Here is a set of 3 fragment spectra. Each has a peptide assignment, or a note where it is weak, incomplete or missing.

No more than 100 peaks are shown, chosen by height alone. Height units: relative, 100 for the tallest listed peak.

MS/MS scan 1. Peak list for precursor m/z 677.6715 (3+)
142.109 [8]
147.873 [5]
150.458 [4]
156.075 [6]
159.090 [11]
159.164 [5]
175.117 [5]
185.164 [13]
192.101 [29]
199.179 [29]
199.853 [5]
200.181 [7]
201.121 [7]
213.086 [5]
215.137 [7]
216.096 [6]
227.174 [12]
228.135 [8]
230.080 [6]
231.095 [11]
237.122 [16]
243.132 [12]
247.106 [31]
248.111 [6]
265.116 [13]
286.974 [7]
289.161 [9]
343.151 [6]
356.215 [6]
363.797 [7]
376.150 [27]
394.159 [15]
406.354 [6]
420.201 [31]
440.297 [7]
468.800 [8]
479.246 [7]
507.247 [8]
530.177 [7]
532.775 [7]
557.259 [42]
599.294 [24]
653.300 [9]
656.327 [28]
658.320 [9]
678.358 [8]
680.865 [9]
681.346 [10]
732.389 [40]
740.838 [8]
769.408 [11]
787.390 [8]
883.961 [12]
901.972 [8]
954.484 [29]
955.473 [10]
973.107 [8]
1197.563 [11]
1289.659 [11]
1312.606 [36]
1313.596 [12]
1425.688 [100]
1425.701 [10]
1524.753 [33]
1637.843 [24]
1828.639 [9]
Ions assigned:
175.117	y1 +R
289.161	y2 +N
420.201	y3 +M
557.259	y4 +H
656.327	y5 +V
769.408	y6 +L
954.484	y8 +GQ
1197.563	y10 +DQ
599.294	y10(2+)
1312.606	y11 +D
1425.688	y12 +L
1524.753	y13 +V
1637.843	y14 +L
883.961	y15(2+) +E
265.116	b2 +YT
394.159	b3 +E
507.247	b4 +L
247.106	b2-H2O
376.150	b3-H2O
237.122	a2
479.246	a4
213.086	internal-TE-H2O
215.137	internal-EL-CO
231.095	internal-TE
243.132	internal-EL
248.111	b2-H2O M+1
Peptide call: YTELVLDDQGQLVHMNR
Posterior probability: 0.99
Close rivals: none in contention
Modified residues: none | Share of listed intensity explained: 59% | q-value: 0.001 | Protein: Acetyl-CoA carboxylase 1 (ACACA, Q13085) | Termini: one end was not made by the enzyme

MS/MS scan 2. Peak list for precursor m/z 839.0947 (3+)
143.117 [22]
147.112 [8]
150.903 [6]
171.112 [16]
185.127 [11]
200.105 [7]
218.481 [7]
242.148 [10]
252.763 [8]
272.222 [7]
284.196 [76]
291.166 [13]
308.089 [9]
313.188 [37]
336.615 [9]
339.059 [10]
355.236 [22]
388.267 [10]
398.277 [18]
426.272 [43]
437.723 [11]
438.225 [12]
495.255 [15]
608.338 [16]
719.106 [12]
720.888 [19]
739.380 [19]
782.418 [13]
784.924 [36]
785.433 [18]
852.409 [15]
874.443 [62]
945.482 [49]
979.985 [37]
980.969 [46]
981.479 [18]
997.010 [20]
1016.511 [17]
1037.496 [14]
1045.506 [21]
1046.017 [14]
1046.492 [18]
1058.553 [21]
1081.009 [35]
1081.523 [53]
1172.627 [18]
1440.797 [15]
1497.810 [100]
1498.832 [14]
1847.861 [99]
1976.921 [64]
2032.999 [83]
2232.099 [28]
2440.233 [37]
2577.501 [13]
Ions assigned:
147.112	y1 +K
291.166	y3 +GS
495.255	y5 +GF
608.338	y6 +I
874.443	y8 +HE
437.723	y8(2+)
945.482	y9 +A
1058.553	y10 +L
1440.797	y14
720.888	y14(2+)
1497.810	y15 +G
784.924	y16(2+) +A
1976.921	y17 +C[+305.0682]
1045.506	y18(2+) +I
1081.009	y19(2+) +A
2232.099	y20 +A
171.112	b2 +GL
284.196	b3 +I
355.236	b4 +A
426.272	b5 +A
2440.233	y22-H2O
143.117	a2
398.277	a5
185.127	internal-IA
438.225	y8(2+) M+1
785.433	y16(2+) M+1
Peptide call: GLIAAIC[+305.0682]AGPTALLAHEIGFGSK
Posterior probability: 0.40
Close rivals: none in contention

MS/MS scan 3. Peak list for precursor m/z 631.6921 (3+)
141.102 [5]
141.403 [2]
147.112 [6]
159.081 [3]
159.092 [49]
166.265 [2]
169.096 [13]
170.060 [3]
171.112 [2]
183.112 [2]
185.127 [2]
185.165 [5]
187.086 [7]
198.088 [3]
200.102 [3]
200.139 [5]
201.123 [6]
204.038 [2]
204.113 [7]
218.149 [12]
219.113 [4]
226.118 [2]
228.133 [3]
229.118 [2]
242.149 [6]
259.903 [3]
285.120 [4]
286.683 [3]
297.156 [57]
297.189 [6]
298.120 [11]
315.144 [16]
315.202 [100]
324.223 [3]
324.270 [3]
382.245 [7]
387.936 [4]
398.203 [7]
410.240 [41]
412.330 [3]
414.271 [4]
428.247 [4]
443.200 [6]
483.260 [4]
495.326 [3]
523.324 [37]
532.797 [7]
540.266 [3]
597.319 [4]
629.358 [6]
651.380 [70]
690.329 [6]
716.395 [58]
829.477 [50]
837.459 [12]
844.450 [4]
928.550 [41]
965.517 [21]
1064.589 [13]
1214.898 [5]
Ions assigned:
147.112	y1 +K
218.149	y2 +A
315.202	y3 +P
414.271	y4 +V
629.358	y6 +NT
716.395	y7 +S
829.477	y8 +L
928.550	y9 +V
169.096	b2 +PA
297.156	b3 +Q
410.240	b4 +I
523.324	b5 +L
651.380	b6 +Q
837.459	b7 +W
965.517	b8 +Q
1064.589	b9 +V
200.139	y2-H2O
201.123	y2-NH3
141.102	a2
382.245	a4
495.326	a5
200.102	internal-AQ
228.133	internal-QV
242.149	internal-QI
315.144	internal-QW
428.247	internal-QVLS
443.200	internal-QWQ
159.092	W immonium
Peptide call: PAQILQWQVLSNTVPAK
Posterior probability: 0.99
Close rivals: none in contention
Modified residues: none | Share of listed intensity explained: 83% | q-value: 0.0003 | Protein: Kappa-casein (CSN3, P02668) | Termini: one end was not made by the enzyme

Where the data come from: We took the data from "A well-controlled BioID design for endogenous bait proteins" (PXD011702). This sample is of Homo sapiens origin. Proteolysis: trypsin. The data come from Q Exactive. Fragments with a clear isotope pattern were recalculated as singly charged ions.